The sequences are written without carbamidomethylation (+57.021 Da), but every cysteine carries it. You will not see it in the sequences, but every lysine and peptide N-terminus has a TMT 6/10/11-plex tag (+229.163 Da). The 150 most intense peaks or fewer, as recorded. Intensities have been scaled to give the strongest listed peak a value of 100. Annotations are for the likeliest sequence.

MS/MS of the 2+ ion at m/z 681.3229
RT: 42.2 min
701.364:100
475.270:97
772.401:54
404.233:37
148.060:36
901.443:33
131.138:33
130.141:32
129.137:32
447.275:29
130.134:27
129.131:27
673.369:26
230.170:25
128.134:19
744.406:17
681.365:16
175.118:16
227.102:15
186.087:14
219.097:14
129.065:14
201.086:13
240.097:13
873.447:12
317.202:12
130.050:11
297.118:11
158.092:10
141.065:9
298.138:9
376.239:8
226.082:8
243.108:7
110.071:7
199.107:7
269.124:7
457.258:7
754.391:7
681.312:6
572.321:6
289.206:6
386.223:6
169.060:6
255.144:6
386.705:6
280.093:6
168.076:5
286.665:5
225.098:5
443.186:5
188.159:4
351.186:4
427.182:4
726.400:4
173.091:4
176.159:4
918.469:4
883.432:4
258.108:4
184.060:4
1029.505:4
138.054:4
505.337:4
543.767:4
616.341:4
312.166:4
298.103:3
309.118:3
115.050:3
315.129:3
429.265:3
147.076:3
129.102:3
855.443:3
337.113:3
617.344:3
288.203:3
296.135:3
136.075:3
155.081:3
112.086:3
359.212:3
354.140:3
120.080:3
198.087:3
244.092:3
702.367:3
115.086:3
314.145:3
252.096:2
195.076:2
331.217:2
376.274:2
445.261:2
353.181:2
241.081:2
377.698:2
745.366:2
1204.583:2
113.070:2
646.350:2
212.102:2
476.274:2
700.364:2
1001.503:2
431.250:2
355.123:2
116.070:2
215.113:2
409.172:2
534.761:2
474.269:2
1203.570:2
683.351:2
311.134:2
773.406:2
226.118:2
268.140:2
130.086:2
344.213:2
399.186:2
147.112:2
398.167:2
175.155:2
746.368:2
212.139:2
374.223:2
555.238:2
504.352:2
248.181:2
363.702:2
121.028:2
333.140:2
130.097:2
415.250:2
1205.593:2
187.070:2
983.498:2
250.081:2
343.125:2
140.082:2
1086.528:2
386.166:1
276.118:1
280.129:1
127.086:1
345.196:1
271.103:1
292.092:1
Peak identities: 115.050 [int(GG)] | 128.134 [tag reporter] | 129.065 [int(GA)] | 129.131 [tag reporter] | 129.137 [tag reporter] | 130.050 [y_1-H2O] | 130.134 [tag reporter] | 130.141 [tag reporter] | 131.138 [tag reporter] | 148.060 [y_1] | 158.092 [int(QG-CO)] | 186.087 [int(QG)] | 199.107 [int(PE-CO)] | 201.086 [y_2-H2O] | 219.097 [y_2] | 227.102 [int(PE)] | 230.170 [whole tag] | 243.108 [int(QGG)] | 258.108 [y_3-H2O] | 276.118 [y_3] | 280.129 [int(APE-H2O)] | 289.206 [a_1] | 298.138 [int(APE)] | 314.145 [int(QGGA)] | 315.129 [y_4-H2O] | 317.202 [b_1] | 333.140 [y_4] | 376.239 [a_2] | 386.166 [int(AEQG)] | 386.223 [b_2-H2O] | 404.233 [b_2] | 427.182 [int(PEAE)] | 443.186 [y_5-H2O] | 447.275 [a_3] | 457.258 [b_3-H2O] | 475.270 [b_3] | 476.274 [b_3 iso1] | 555.238 [int(PEAEQ)] | 572.321 [b_4] | 673.369 [a_5] | 683.351 [b_5-H2O] | 701.364 [b_5] | 702.367 [b_5 iso1] | 744.406 [a_6] | 754.391 [b_6-H2O] | 772.401 [b_6] | 773.406 [b_6 iso1] | 873.447 [a_7] | 883.432 [b_7-H2O] | 901.443 [b_7] | 1001.503 [a_8] | 1029.505 [b_8] | 1086.528 [b_9]
Best hit: SSAPEAEQGGAE 0.99
Molecular formula: C52[13C]4H89N14[15N]O24
Theoretical neutral mass: 1360.6309 Da
Precursor mass error: +0.2 ppm
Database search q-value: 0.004
Protein match: Y-box-binding protein 1 (YBX1, P67809)
Organism: Homo sapiens
Precursor neutral mass: 1360.631 Da

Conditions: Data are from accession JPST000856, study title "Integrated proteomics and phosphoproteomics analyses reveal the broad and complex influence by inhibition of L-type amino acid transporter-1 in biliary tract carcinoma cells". The sample was taken from Homo sapiens. Recorded for this sample: strain: KKU-100; material: biliary tract cancer cells; extract: whole proteome. Proteins were digested with trypsin. The mass spectrometer was Q Exactive.